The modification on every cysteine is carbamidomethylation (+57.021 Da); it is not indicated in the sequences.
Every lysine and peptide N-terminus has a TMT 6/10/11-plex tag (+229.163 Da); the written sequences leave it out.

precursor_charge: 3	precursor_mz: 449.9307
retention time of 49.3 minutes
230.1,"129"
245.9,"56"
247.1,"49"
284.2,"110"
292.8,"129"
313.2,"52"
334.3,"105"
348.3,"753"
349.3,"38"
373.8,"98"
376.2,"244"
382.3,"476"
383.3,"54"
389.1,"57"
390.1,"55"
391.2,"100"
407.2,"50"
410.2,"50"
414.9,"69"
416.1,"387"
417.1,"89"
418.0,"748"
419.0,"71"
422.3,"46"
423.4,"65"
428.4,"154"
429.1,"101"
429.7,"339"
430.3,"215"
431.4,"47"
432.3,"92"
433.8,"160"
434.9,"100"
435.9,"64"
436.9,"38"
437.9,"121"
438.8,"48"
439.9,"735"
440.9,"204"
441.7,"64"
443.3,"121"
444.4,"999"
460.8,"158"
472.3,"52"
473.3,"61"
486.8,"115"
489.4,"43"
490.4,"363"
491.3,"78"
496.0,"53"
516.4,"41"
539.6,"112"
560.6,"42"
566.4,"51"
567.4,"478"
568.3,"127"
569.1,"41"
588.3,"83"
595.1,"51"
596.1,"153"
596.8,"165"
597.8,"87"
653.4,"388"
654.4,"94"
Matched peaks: 376.2 is y1 +K | 490.4 is y2 +N | 653.4 is y3 +Y | 391.2 is y4^2+ +Q | 430.3 is b2 +TV | 567.4 is b3 +H | 284.2 is b3^2+ | 348.3 is b4^2+ +Q | 429.7 is b5^2+ +Y | 486.8 is b6^2+ +N | 472.3 is y2-H2O | 473.3 is y2-NH3 | 431.4 is b2 isotope | 491.3 is y2 isotope | 568.3 is b3 isotope | 654.4 is y3 isotope
Call: TVHQYNK
Confidence: 0.95
Chemical formula: C55[13C]8H100N14[15N]2O16
Calculated monoisotopic mass: 1346.7712 Da
Error: -0.7 ppm
Bond coverage: 5 of 6
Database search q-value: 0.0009
Source protein: Zinc finger protein Rlf (RLF, Q13129)
Residues: 1333-1339
Protein's organism: Homo sapiens
Order not shown by the fragments: T1-V2

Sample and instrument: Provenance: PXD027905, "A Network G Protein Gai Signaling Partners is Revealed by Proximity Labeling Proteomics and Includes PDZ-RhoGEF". The sample derives from Homo sapiens. The peptides result from digestion with trypsin. Fragmentation was carried out by CID, with Orbitrap Fusion as the instrument. MS2 resolution: low (0.5 m/z tolerance).